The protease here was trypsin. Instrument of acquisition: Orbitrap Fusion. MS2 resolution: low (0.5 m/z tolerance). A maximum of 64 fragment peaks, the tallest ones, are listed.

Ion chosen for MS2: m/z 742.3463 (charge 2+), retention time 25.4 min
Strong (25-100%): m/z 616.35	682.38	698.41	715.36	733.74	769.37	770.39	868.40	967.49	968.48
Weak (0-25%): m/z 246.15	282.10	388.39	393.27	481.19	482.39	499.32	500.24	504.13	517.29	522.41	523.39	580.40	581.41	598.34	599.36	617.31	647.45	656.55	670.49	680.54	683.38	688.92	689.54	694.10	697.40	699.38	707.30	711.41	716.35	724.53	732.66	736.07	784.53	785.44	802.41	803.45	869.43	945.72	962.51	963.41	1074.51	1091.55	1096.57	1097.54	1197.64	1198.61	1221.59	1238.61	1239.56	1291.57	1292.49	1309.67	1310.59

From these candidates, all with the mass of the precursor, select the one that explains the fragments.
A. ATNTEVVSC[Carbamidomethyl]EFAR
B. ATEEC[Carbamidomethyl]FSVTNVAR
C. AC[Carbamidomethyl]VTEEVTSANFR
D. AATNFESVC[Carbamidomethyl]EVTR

Answer: A

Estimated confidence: high
Matched peaks:
  246.15 y2
  393.27 y3
  522.41 y4
  682.38 y5
  769.37 y6
  868.40 y7
  967.49 y8
  1096.57 y9
  1197.64 y10
  656.55 y11^2
  517.29 b5
  616.35 b6
  715.36 b7
  802.41 b8
  962.51 b9
  1091.55 b10
  1238.61 b11
  1309.67 b12
  499.32 b5-H2O
  598.34 b6-H2O
  697.40 b7-H2O
  698.41 b7-NH3
  784.53 b8-H2O
  785.44 b8-NH3
  1074.51 b10-NH3
  1221.59 b11-NH3
  1291.57 b12-H2O
  733.74 precursor-H2O^2
  523.39 y4 M+1
  617.31 b6 M+1
  683.38 y5 M+1
  699.38 b7-NH3 M+1
  716.35 b7 M+1
  770.39 y6 M+1
  803.45 b8 M+1
  869.43 y7 M+1
  963.41 b9 M+1
  968.48 y8 M+1
  1097.54 y9 M+1
  1198.61 y10 M+1
  1239.56 b11 M+1
  1292.49 b12-H2O M+1
  1310.59 b12 M+1